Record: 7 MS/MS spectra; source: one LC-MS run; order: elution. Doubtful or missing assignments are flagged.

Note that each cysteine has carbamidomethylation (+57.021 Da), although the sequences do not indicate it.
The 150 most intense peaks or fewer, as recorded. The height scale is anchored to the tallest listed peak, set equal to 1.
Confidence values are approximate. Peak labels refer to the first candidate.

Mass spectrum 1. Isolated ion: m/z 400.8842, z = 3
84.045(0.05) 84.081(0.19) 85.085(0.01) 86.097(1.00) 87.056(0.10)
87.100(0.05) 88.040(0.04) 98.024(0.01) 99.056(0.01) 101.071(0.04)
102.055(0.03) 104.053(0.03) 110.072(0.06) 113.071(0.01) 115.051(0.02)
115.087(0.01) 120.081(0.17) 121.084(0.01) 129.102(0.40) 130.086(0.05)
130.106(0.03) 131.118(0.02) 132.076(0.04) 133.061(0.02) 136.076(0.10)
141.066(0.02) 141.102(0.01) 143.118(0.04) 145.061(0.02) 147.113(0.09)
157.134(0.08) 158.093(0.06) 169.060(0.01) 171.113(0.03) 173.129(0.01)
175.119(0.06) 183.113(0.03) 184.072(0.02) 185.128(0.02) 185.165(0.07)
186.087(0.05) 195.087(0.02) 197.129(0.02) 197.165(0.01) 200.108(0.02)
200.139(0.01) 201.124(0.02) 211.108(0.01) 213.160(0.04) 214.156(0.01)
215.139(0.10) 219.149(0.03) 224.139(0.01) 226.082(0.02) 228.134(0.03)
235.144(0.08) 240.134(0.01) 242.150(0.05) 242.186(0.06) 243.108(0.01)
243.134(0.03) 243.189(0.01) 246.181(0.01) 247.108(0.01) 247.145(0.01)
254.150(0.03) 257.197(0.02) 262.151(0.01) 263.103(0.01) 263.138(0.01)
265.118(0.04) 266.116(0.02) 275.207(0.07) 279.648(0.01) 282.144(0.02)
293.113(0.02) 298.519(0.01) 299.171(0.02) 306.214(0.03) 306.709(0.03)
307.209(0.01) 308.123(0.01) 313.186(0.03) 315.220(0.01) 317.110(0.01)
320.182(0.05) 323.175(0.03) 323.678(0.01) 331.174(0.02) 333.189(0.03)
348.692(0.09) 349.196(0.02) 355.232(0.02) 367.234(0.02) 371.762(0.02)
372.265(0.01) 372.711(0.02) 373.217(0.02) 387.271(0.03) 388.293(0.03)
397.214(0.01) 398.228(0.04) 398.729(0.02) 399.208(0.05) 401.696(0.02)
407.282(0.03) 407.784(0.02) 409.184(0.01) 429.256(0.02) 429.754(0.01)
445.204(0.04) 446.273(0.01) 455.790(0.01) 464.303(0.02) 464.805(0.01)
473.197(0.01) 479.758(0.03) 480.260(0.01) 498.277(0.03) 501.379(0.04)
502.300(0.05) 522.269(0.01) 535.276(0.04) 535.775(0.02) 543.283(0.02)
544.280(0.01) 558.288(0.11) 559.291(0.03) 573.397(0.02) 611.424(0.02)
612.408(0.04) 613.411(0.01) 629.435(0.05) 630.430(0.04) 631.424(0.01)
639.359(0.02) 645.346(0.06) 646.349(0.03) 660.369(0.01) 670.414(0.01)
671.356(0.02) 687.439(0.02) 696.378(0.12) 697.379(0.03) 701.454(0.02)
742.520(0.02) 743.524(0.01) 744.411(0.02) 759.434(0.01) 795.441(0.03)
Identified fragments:
| m/z | ion |
|---|---|
| 175.119 | y1 +R |
| 387.271 | y3 +VL |
| 502.300 | y4 +D |
| 639.359 | y5 +H |
| 320.182 | y5++ |
| 696.378 | y6 +G |
| 348.692 | y6++ |
| 795.441 | y7 +V |
| 398.228 | y7++ |
| 479.758 | y8++ +Y |
| 243.134 | b2 +LE |
| 158.093 | y1-NH3 |
| 535.276 | y9-H2O++ |
| 215.139 | a2 |
| 409.184 | int. VGHD |
| 84.045 | immonium E-H2O |
| 86.097 | immonium L/I |
| 88.040 | immonium D |
| 102.055 | immonium E |
| 110.072 | immonium H |
| 136.076 | immonium Y |
| 87.100 | immonium L/I isotope |
| 349.196 | y6++ isotope |
| 398.729 | y7++ isotope |
| 480.260 | y8++ isotope |
| 535.775 | y9-H2O++ isotope |
| 697.379 | y6 isotope |
Peptide: LEYVGHDVLR [0.99]
PTMs: none
Precursor mass error: +0.7 ppm
Bonds covered: 7 of 9
Source protein: Arginine--tRNA ligase, cytoplasmic (NEMVEDRAFT_v1g229489, A7S644)
Neutral mass: 1199.631 Da
Stretches of unproven order: L1-E2, V8-L9

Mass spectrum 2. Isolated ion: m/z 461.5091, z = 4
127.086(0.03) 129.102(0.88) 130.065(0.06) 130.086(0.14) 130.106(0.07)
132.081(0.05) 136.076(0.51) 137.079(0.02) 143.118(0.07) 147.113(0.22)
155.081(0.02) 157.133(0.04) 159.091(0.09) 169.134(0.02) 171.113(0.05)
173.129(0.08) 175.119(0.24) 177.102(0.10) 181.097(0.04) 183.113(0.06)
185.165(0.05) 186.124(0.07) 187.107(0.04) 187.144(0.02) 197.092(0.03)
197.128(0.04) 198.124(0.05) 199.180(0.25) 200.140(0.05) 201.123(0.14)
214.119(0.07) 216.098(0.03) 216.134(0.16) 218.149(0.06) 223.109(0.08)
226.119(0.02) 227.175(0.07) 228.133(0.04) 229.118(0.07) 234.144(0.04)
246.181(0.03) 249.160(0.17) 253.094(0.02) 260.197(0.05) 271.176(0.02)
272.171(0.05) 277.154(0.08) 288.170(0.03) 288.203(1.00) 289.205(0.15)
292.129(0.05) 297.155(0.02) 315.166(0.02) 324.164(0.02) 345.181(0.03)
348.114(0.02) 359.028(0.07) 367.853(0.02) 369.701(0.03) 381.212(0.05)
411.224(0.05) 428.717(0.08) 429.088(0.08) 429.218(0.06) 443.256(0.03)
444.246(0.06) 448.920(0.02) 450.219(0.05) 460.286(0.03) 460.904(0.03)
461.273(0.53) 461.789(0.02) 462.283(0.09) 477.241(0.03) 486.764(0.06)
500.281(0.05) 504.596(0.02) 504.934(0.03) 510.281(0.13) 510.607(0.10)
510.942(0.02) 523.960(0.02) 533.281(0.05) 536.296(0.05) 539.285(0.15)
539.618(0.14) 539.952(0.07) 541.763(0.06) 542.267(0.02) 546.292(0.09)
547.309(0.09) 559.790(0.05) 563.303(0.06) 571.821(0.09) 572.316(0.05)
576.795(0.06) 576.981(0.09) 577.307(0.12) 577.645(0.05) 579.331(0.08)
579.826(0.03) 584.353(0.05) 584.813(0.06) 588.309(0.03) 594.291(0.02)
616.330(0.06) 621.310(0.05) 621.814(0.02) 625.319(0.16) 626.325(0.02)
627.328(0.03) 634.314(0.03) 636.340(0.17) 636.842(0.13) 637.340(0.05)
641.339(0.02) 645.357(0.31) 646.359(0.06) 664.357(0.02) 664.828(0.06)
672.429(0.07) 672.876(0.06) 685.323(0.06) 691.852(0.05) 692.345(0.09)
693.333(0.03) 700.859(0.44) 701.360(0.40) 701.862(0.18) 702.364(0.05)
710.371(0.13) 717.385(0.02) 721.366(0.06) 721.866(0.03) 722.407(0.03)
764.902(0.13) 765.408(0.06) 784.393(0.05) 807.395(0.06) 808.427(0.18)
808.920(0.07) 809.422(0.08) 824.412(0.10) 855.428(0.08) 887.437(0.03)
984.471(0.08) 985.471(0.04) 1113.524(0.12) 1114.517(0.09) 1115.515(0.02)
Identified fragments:
| m/z | ion |
|---|---|
| 175.119 | y1 +R |
| 288.203 | y2 +L |
| 588.309 | y5 +NAD |
| 486.764 | y8++ +LRD |
| 536.296 | y9++ +V |
| 571.821 | y10++ +A |
| 636.340 | y11++ +E |
| 700.859 | y12++ +E |
| 764.902 | y13++ +K |
| 510.281 | y13+++ |
| 808.427 | y14++ +S |
| 539.285 | y14+++ |
| 576.981 | y15+++ +L |
| 227.175 | b2 +IL |
| 271.176 | y2-NH3 |
| 685.323 | y6-H2O |
| 563.303 | y10-NH3++ |
| 627.328 | y11-H2O++ |
| 691.852 | y12-H2O++ |
| 692.345 | y12-NH3++ |
| 199.180 | a2 |
| 289.205 | y2 isotope |
| 539.618 | y14+++ isotope |
| 539.952 | y14+++ 2nd isotope |
| 636.842 | y11++ isotope |
| 637.340 | y11++ 2nd isotope |
| 701.360 | y12++ isotope |
| 701.862 | y12++ 2nd isotope |
| 702.364 | y12++ 3rd isotope |
| 765.408 | y13++ isotope |
Peptide: ILSKEEAVLRDNADLR via the M+1 peak [0.99]
PTMs: none
Bonds covered: 11 of 15
Source protein: Fumarylacetoacetase (NEMVEDRAFT_v1g241460, A7RY01)
Neutral mass: 1842.007 Da (M+1 peak)
Stretches of unproven order: L9-D11, N12-D14

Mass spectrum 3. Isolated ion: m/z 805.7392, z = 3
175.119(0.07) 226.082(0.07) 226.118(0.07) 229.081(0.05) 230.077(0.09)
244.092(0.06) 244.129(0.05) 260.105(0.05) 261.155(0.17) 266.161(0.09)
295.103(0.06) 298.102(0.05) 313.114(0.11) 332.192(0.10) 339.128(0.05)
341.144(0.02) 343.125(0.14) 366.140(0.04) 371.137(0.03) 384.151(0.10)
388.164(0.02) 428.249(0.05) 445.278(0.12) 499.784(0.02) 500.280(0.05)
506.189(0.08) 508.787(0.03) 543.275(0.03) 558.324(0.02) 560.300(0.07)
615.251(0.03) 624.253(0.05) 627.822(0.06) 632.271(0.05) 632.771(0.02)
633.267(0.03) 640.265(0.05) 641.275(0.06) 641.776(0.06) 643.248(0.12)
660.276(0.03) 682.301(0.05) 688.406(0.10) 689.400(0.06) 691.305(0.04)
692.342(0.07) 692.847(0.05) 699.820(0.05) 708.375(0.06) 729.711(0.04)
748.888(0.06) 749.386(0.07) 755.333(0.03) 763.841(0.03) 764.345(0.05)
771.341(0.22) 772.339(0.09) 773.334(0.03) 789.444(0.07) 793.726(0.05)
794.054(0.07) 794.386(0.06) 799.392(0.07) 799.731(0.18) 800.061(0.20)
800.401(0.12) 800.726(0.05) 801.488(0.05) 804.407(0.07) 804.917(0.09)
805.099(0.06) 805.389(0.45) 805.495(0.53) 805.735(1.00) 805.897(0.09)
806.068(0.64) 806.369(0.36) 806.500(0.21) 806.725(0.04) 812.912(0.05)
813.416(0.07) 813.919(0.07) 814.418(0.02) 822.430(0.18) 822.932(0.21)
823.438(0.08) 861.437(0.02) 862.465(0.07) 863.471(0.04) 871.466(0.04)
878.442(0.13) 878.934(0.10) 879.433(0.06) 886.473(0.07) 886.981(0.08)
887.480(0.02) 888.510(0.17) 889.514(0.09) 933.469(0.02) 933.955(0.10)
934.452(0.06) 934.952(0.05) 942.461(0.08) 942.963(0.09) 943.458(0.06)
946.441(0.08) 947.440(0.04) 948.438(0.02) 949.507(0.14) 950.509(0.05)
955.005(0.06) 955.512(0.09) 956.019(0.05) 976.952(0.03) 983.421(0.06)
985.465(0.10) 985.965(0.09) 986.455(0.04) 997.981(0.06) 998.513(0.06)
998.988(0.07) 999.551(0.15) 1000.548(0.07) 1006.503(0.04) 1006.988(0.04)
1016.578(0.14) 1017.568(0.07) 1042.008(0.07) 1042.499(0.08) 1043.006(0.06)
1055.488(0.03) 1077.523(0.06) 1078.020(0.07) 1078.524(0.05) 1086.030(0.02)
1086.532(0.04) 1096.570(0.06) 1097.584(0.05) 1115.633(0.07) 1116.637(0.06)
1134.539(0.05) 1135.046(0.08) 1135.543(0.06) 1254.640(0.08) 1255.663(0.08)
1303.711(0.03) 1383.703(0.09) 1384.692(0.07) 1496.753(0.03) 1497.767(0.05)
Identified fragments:
| m/z | ion |
|---|---|
| 261.155 | y2 +NK |
| 332.192 | y3 +A |
| 445.278 | y4 +I |
| 560.300 | y5 +D |
| 688.406 | y6 +K |
| 801.488 | y7 +L |
| 888.510 | y8 +S |
| 1016.578 | y9 +Q |
| 508.787 | y9++ |
| 1115.633 | y10 +V |
| 558.324 | y10++ |
| 1303.711 | y12 +ST |
| 822.430 | y15++ +PDQ |
| 886.473 | y16++ +K |
| 955.005 | y17++ +H |
| 230.077 | b2 +[+43.0058]-AD |
| 764.345 | b13++ |
| 1135.046 | b20++ |
| 244.129 | y2-NH3 |
| 428.249 | y4-NH3 |
| 543.275 | y5-NH3 |
| 999.551 | y9-NH3 |
| 499.784 | y9-H2O++ |
| 500.280 | y9-NH3++ |
| 813.416 | y15-H2O++ |
| 691.305 | b12-H2O++ |
| 755.333 | b13-H2O++ |
| 976.952 | b17-H2O++ |
| 799.731 | precursor-H2O+++ |
| 805.735 | precursor+++ |
| 341.144 | int. PDQ |
| 800.061 | precursor-H2O+++ isotope |
| 800.401 | precursor-H2O+++ 2nd isotope |
| 806.068 | precursor+++ isotope |
| 813.919 | y15-H2O++ isotope |
| 814.418 | y15-H2O++ 2nd isotope |
| 822.932 | y15++ isotope |
| 823.438 | y15++ 2nd isotope |
| 886.981 | y16++ isotope |
| 887.480 | y16++ 2nd isotope |
| 889.514 | y8 isotope |
| 955.512 | y17++ isotope |
| 956.019 | y17++ 2nd isotope |
| 1000.548 | y9-NH3 isotope |
| 1116.637 | y10 isotope |
| 1135.543 | b20++ isotope |
Peptide: [+43.0058]-ADNYHKPDQSTVQSLKDIANK [0.75]
Neutral mass: 2414.196 Da

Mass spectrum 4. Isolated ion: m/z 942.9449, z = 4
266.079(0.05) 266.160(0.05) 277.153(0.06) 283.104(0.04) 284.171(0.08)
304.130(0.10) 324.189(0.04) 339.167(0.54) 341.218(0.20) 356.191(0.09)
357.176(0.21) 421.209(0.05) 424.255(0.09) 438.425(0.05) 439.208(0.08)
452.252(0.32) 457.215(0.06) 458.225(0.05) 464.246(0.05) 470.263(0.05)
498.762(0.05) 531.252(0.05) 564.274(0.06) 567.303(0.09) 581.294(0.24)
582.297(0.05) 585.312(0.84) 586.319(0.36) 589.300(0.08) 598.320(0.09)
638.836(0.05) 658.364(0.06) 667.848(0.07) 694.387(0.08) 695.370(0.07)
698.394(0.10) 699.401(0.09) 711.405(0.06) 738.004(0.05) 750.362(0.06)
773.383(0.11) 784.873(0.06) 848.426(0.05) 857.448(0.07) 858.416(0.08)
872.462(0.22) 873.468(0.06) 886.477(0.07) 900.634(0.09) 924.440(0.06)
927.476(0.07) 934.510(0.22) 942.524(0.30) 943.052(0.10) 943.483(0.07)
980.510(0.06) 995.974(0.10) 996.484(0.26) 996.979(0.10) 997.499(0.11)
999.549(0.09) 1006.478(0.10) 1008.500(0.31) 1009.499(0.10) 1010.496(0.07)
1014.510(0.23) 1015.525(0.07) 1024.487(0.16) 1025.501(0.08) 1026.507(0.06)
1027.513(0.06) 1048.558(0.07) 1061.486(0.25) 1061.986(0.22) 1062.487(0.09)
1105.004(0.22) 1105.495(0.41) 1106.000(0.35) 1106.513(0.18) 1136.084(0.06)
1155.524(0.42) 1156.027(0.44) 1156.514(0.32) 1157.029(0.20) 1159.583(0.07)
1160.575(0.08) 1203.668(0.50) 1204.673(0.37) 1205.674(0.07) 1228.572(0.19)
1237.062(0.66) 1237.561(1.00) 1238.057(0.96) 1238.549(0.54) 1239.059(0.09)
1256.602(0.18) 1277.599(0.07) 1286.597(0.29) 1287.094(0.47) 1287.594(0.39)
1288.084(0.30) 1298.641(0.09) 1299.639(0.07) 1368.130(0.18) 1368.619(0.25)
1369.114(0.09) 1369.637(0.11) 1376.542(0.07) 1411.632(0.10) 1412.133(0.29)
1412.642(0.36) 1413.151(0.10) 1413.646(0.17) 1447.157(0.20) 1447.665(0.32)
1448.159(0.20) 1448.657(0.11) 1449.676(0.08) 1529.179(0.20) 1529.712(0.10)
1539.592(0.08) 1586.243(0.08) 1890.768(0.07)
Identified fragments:
| m/z | ion |
|---|---|
| 284.171 | y2 +HK |
| 585.312 | y5 +PGF |
| 698.394 | y6 +L |
| 934.510 | y8 +VH |
| 667.848 | y11++ +RED |
| 995.974 | y16++ |
| 1061.486 | y17++ +M |
| 1105.004 | y18++ +S |
| 1155.524 | y19++ +T |
| 1237.062 | y20++ +Y |
| 1286.597 | y21++ +V |
| 1368.130 | y22++ +Y |
| 1411.632 | y23++ +S |
| 1447.157 | y24++ +A |
| 357.176 | b3 +Q[+0.9840]IN |
| 470.263 | b4 +L |
| 266.160 | y2-H2O |
| 1160.575 | y10-H2O |
| 1277.599 | y21-H2O++ |
| 339.167 | b3-H2O |
| 452.252 | b4-H2O |
| 581.294 | b5-H2O |
| 694.387 | b6-H2O |
| 695.370 | b6-NH3 |
| 857.448 | b7-H2O |
| 858.416 | b7-NH3 |
| 277.153 | int. LY |
| 341.218 | int. INL |
| 421.209 | int. ASYV |
| 439.208 | int. PGFH |
| 582.297 | b5-H2O isotope |
| 586.319 | y5 isotope |
| 699.401 | y6 isotope |
| 996.484 | y16++ isotope |
| 996.979 | y16++ 2nd isotope |
| 1061.986 | y17++ isotope |
| 1062.487 | y17++ 2nd isotope |
| 1156.027 | y19++ isotope |
| 1237.561 | y20++ isotope |
| 1238.057 | y20++ 2nd isotope |
| 1238.549 | y20++ 3rd isotope |
| 1287.094 | y21++ isotope |
| 1287.594 | y21++ 2nd isotope |
| 1412.133 | y23++ isotope |
| 1412.642 | y23++ 2nd isotope |
| 1413.151 | y23++ 3rd isotope |
| 1447.665 | y24++ isotope |
| 1448.159 | y24++ 2nd isotope |
| 1448.657 | y24++ 3rd isotope |
Peptide: Q[+0.9840]INLELYASYVYTSMACYFDREDVHLPGFHK via the M+1 peak [0.45]; alternatively QINLELYASYVYTSMACYFDREDVHLPGFHK via the M+2 peak [0.20]; alternatively QIN[+0.9840]LELYASYVYTSMACYFDREDVHLPGFHK via the M+1 peak [0.20]
The 1 Da shift has two readings: isotope or deamidation.
Source protein: Ferritin (NEMVEDRAFT_v1g191126, A7SLM6)
Neutral mass: 3767.750 Da (M+1 peak)

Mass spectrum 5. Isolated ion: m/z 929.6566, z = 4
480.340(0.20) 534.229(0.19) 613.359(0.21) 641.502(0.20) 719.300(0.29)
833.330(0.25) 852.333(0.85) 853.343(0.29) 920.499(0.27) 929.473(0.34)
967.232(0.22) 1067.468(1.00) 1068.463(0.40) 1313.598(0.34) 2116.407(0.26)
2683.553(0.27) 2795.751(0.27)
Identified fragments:
| m/z | ion |
|---|---|
| 719.300 | y6 |
| 1067.468 | y9 +PHN |
| 534.229 | y9++ |
| 852.333 | b7 |
| 853.343 | b7 isotope |
| 1068.463 | y9 isotope |
Peptide: FPFCDANPCPM[+15.9949]DQFEAYVNTIIPHNPAEDCK via the M+2 peak [0.55]
Neutral mass: 3714.597 Da (M+2 peak)

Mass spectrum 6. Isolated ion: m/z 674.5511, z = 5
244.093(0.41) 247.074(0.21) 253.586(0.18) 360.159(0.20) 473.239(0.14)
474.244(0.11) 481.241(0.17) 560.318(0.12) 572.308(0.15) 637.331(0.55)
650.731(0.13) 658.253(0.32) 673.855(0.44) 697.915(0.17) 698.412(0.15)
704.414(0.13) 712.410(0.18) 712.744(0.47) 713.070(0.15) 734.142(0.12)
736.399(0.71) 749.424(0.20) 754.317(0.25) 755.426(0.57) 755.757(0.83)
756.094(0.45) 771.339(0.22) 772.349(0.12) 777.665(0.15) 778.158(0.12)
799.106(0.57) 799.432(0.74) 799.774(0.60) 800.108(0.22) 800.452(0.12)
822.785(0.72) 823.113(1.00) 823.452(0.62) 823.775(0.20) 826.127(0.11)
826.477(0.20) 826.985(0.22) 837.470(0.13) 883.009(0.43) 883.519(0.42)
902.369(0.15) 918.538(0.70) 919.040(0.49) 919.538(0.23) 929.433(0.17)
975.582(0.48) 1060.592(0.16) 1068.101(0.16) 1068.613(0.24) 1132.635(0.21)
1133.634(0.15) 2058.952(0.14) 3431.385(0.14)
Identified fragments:
| m/z | ion |
|---|---|
| 697.915 | y12++ |
| 826.477 | y14++ +EK |
| 883.009 | y15++ +L |
| 918.538 | y16++ +A |
| 1068.101 | y19++ +DAL |
| 712.410 | y19+++ |
| 1132.635 | y20++ +E |
| 755.426 | y20+++ |
| 799.106 | y21+++ +M |
| 822.785 | y22+++ +A |
| 244.093 | b2 +DQ |
| 658.253 | b6 |
| 771.339 | b7 +L |
| 902.369 | b8 +M |
| 754.317 | b7-NH3 |
| 698.412 | y12++ isotope |
| 712.744 | y19+++ isotope |
| 755.757 | y20+++ isotope |
| 756.094 | y20+++ 2nd isotope |
| 772.349 | b7 isotope |
| 823.113 | y22+++ isotope |
| 823.452 | y22+++ 2nd isotope |
| 826.985 | y14++ isotope |
| 883.519 | y15++ isotope |
| 919.040 | y16++ isotope |
| 919.538 | y16++ 2nd isotope |
Peptide: DQWGNGLMAMEDALALEKEILSSLQALHRK via the M+1 peak [0.90]
PTMs: none
Bonds covered: 11 of 29
Source protein: Ferritin (NEMVEDRAFT_v1g123261, A7SM22)
Neutral mass: 3367.719 Da (M+1 peak)
Stretches of unproven order: D1-Q2, W3-G6, D12-L14, E17-K18, E19-K30

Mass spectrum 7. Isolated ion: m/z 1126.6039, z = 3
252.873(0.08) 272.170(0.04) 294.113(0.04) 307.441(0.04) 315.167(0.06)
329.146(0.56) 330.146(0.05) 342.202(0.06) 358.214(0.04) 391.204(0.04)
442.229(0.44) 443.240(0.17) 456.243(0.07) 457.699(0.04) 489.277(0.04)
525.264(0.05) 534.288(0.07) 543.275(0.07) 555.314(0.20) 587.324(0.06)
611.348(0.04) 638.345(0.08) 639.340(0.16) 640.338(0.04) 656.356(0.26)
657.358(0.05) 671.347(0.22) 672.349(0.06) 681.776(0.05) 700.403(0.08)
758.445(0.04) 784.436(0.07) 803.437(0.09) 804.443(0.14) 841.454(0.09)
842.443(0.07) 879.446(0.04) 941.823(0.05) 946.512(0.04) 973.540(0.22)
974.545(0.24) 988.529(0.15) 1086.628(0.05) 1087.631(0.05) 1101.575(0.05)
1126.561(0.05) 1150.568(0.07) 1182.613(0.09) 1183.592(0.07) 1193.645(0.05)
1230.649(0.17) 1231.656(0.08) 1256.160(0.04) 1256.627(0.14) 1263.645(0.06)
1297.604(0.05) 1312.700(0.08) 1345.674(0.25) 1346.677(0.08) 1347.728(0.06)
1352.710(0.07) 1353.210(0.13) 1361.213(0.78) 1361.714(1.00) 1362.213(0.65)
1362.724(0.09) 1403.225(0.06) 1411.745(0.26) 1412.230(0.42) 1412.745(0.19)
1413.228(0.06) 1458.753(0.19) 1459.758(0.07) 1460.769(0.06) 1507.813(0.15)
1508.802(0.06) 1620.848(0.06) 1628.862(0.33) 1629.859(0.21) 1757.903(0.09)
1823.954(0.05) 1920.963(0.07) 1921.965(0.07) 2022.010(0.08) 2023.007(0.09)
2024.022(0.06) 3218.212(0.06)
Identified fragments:
| m/z | ion |
|---|---|
| 534.288 | y5 |
| 671.347 | y6 +H |
| 784.436 | y7 +I |
| 841.454 | y8 +G |
| 988.529 | y9 +F |
| 1230.649 | y11 +EL |
| 1345.674 | y12 +D |
| 1458.753 | y13 +I |
| 1628.862 | y15 +GL |
| 1757.903 | y16 +E |
| 879.446 | y16++ |
| 1920.963 | y17 +Y |
| 2022.010 | y18 +T |
| 1182.613 | y21++ +TQL |
| 1256.160 | y22++ +F |
| 1312.700 | y23++ +L |
| 1361.213 | y24++ +P |
| 1411.745 | y25++ +T |
| 329.146 | b3 +NVD |
| 442.229 | b4 +L |
| 555.314 | b5 +L |
| 656.356 | b6 +T |
| 1352.710 | y24-NH3++ |
| 1403.225 | y25-NH3++ |
| 638.345 | b6-H2O |
| 639.340 | b6-NH3 |
| 342.202 | int. DLL |
| 358.214 | int. PLF |
| 700.403 | int. PLFTQL |
| 330.146 | b3 isotope |
| 640.338 | b6-NH3 isotope |
| 657.358 | b6 isotope |
| 672.349 | y6 isotope |
| 1231.656 | y11 isotope |
| 1346.677 | y12 isotope |
| 1353.210 | y24-NH3++ isotope |
| 1361.714 | y24++ isotope |
| 1362.213 | y24++ 2nd isotope |
| 1362.724 | y24++ 3rd isotope |
| 1459.758 | y13 isotope |
| 1460.769 | y13 2nd isotope |
| 1629.859 | y15 isotope |
| 1921.965 | y17 isotope |
| 2023.007 | y18 isotope |
| 2024.022 | y18 2nd isotope |
Peptide: NVDLLTPLFTQLTYEGLIDELFGIHNTTAK via the M+1 peak [0.90]
PTMs: none
Bonds covered: 19 of 29
Neutral mass: 3376.790 Da (M+1 peak)
Stretches of unproven order: N1-D3, T10-L12, G16-L17, E20-L21, N26-K30

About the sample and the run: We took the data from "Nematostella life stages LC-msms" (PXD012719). organism=Nematostella vectensis. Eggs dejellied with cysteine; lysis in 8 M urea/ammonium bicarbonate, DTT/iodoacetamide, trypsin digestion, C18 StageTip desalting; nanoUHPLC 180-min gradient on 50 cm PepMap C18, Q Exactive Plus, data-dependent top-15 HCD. Protein cleavage by trypsin. MS2 fragmentation method: HCD.